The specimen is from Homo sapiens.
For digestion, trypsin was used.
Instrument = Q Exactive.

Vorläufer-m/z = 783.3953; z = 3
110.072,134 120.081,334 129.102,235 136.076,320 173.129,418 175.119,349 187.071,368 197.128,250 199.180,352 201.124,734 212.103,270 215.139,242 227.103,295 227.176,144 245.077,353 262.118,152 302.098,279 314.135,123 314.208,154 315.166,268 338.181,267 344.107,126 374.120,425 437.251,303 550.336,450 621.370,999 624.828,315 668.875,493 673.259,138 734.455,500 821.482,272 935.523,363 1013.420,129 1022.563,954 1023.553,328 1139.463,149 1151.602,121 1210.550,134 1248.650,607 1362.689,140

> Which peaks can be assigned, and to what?
175.119: y1 +R, 338.181: y2 +Y, 437.251: y3 +V, 550.336: y4 +L, 621.370: y5 +A, 734.455: y6 +L, 821.482: y7 +S, 935.523: y8 +N, 1022.563: y9 +S, 1151.602: y10 +E, 1248.650: y11 +P, 624.828: y11(2+), 1362.689: y12 +N, 187.071: b2 +GE, 302.098: b3 +D, 673.259: b6 +EEL, 173.129: int. TV-CO, 197.128: int. LT-H2O, 199.180: int. LL-CO, 201.124: int. TV, 212.103: int. NP, 215.139: int. LT, 227.103: int. PE, 227.176: int. LL, 245.077: int. ED, 314.135: int. PES, 314.208: int. LTV, 315.166: int. TVN, 374.120: int. EDE, 136.076: imm(Y)

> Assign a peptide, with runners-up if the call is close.
GEDEELLTVNPESNSLALVYR, 99%

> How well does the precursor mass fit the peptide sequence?
m/z (calc) = 783.3921; error = +4.1 ppm.

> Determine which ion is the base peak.
m/z 621.370, ion y5, the last 5 residues (ALVYR), charge 1+.

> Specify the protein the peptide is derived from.
Prolyl 3-hydroxylase OGFOD1 (OGFOD1, Q8N543), residues 485 to 505.

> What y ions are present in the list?
y1, y2, y3, y4, y5, y6, y7, y8, y9, y10, y11 and y12.